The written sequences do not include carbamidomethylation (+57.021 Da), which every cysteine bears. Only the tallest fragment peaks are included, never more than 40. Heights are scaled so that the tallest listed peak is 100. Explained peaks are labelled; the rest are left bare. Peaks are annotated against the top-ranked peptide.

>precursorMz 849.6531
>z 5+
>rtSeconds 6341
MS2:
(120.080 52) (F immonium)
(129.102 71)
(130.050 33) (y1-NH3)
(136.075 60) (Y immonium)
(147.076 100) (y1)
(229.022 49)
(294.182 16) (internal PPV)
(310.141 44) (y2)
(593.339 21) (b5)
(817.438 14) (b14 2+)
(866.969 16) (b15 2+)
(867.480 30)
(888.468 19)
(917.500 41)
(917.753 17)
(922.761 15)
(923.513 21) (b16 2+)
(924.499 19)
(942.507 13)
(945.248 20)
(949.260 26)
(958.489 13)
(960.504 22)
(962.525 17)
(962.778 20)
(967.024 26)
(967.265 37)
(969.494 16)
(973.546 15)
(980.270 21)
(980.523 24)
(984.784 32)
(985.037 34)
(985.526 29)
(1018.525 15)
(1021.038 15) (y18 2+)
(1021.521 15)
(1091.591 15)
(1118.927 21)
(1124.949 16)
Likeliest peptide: KLHVDPENFRLLGNVLVCVLAHHFGKEFTPPVQAAYQ
Certainty: tentative

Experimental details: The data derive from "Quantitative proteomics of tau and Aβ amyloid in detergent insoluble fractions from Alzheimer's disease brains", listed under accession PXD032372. Origin (species): Homo sapiens. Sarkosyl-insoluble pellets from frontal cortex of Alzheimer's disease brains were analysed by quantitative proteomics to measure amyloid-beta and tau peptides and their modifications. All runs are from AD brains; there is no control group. Conditions of this sample: material: frontal cortex; clinical group: Alzheimer's disease. The proteins were cleaved with Lys-N. Spectra from Orbitrap Eclipse, fragmentation method HCD.